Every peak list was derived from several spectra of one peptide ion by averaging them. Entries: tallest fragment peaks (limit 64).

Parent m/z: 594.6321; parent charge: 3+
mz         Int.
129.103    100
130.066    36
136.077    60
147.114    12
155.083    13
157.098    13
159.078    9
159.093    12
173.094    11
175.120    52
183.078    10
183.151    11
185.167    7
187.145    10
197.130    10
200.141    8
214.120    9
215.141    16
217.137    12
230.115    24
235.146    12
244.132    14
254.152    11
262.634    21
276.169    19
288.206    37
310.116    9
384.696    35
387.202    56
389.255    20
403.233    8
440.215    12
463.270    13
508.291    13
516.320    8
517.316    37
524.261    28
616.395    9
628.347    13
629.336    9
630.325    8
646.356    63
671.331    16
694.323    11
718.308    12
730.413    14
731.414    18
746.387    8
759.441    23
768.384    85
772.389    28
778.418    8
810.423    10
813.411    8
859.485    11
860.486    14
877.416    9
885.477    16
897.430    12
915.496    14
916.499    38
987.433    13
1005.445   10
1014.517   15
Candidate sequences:
1) GVGEKTEALEPFHPDR, near certain, 99%
Explained intensity: 40%
Protein: Signal recognition particle protein (ffh, P0AGD7)
Stretches of unproven order: G1-V2, E4-A8, P14-D15
Peak labels:
a2 129.103
b2 157.098
y1 175.120
b3 214.120
y4²⁺ 262.634
y6²⁺ 384.696
y3 387.202
y7-H2O²⁺ 440.215
y4 524.261
y5 671.331
y6 768.384
b8 772.389
y14²⁺ 813.411
b9 885.477
y7 897.430
b10 1014.517

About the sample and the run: The biological source of the sample is Escherichia coli. Ion dissociation was performed by HCD.